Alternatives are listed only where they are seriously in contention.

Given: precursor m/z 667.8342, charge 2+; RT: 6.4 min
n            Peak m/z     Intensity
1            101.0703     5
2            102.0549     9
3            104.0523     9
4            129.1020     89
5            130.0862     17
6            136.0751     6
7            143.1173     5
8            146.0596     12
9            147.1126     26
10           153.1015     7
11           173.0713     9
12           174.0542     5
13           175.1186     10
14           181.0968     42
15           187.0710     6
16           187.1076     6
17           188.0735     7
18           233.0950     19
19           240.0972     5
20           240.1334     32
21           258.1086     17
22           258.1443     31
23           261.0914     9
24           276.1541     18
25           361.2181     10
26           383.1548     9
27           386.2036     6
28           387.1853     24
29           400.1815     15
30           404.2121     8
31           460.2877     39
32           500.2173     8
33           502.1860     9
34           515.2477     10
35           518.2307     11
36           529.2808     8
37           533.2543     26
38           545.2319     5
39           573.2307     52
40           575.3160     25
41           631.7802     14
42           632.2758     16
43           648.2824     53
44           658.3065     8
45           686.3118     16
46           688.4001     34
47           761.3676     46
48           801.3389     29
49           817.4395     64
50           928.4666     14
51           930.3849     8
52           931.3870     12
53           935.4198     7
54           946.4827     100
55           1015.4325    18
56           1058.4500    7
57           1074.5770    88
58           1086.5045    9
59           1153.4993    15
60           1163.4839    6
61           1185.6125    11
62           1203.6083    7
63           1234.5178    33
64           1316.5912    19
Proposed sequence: MEKEELDVSVR (confidence 0.99)
Formula: C55H95N15O21S
Theoretical neutral mass: 1333.6548 Da
Cleavages seen: 9 of 10
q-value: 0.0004
Measured neutral mass: 1333.654 Da
Marked peaks: y1 175.1186; y3 361.2181; y4 460.2877; y5 575.3160; y6 688.4001; y7 817.4395; y8 946.4827; y9 1074.5770; y10 1203.6083; b2 261.0914; b4 518.2307; y8-18 928.4666; y9-17(2+) 529.2808; y10-18 1185.6125; b4-18 500.2173; a2 233.0950; int. EKE 387.1853; immonium E 102.0549; immonium M 104.0523

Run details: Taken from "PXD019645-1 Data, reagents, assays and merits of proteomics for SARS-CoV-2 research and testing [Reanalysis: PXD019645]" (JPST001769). Cleaved with trypsin. Data acquired on Orbitrap Fusion Lumos.